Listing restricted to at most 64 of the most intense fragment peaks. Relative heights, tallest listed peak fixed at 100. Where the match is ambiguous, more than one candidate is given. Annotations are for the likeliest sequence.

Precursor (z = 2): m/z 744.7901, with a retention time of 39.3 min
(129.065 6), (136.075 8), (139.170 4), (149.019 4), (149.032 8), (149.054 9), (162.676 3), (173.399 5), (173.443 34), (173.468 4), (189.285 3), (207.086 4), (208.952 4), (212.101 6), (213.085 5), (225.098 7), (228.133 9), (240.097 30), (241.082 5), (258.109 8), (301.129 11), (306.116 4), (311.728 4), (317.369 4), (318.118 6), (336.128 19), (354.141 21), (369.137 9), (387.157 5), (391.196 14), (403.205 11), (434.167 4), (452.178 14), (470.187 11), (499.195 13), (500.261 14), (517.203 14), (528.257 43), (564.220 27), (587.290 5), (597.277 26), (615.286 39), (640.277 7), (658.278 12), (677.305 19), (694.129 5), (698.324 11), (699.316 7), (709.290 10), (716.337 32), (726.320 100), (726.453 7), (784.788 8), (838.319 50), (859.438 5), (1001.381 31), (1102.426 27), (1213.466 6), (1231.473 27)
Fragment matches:
- 403.205: y4
- 564.220: y5 +C[+58.0055]
- 677.305: y6 +I
- 838.319: y7 +C[+58.0055]
- 1001.381: y8 +Y
- 1102.426: y9 +T
- 1231.473: y10 +E
- 258.109: b2 +EQ
- 1213.466: y10-H2O
- 240.097: b2-H2O
- 241.082: b2-NH3
- 369.137: b3-H2O
- 470.187: b4-H2O
- 136.075: immonium Y
Rank 1: EQETYC[+58.0055]IC[+58.0055]GNGR, firm, 99%
Bonds covered: 7 of 11 | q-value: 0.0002 | Source protein: Alpha-2-macroglobulin (A2M, Q7SIH1) | Position in protein: 843-854

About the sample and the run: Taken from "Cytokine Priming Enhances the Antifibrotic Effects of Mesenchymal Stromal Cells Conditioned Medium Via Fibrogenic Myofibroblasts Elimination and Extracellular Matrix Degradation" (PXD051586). In terms of species, the sample is from Homo sapiens. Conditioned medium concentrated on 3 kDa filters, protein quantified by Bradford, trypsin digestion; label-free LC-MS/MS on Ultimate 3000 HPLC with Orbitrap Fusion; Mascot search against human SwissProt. Conditions of this sample: strain: adipose-derived mesenchymal stromal cells; material: conditioned medium; treatment: none (resting); extract: proteins retained on 3 kDa filter. The proteins were cleaved with trypsin. Acquisition was done on Orbitrap Fusion.